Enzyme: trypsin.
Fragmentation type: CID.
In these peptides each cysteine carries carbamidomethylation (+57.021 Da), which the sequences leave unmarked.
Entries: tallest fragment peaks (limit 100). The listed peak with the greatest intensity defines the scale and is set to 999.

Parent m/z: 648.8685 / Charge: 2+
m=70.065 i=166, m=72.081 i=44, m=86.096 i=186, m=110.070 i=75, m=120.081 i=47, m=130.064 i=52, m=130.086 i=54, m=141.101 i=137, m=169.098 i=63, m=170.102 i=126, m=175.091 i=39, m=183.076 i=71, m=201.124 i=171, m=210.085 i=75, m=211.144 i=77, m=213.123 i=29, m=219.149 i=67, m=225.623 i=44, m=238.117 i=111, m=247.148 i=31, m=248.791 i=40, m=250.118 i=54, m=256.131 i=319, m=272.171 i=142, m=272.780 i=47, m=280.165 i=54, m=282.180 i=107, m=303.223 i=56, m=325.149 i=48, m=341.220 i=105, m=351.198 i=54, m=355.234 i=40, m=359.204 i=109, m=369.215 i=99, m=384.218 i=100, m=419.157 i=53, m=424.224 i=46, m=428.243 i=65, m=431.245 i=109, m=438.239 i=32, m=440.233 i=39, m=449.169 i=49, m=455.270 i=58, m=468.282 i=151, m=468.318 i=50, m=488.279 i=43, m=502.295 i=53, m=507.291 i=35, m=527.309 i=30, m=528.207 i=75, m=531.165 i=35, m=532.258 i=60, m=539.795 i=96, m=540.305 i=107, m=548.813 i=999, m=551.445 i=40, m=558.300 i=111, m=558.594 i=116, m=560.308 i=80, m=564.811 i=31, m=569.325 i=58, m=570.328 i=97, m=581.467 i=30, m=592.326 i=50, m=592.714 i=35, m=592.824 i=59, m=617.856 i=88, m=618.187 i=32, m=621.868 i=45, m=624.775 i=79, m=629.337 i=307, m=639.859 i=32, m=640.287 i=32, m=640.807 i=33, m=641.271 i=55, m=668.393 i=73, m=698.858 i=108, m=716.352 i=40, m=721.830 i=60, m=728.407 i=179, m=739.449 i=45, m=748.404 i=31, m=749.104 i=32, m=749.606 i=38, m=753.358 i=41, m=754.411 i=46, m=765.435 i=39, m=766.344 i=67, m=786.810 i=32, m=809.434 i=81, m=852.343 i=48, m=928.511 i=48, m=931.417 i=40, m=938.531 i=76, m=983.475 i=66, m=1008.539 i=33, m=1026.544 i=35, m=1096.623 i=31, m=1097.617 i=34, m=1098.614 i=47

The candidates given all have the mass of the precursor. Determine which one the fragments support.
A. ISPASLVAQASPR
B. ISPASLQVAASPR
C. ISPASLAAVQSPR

Option A.

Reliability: 0.99
Assigned peaks: 70.065 imm(P), 72.081 imm(V), 86.096 imm(L/I), 141.101 int PA-28, 169.098 int PA, 201.124 b2, 238.117 int SPA-18, 256.131 int SPA, 272.171 y2, 280.165 b3-18, 341.220 a4, 351.198 b4-18, 359.204 y3, 369.215 b4, 438.239 b5-18, 468.282 int PASLV, 539.795 y11-18^2, 540.305 y11-17^2, 548.813 y11^2, 558.300 y5, 569.325 b6, 592.326 y12^2, 592.824 y12^2+i, 629.337 y6, 639.859 prec-18^2, 668.393 b7, 728.407 y7, 739.449 b8, 928.511 y9, 938.531 b10, 1008.539 b11-17, 1096.623 y11, 1097.617 y11+i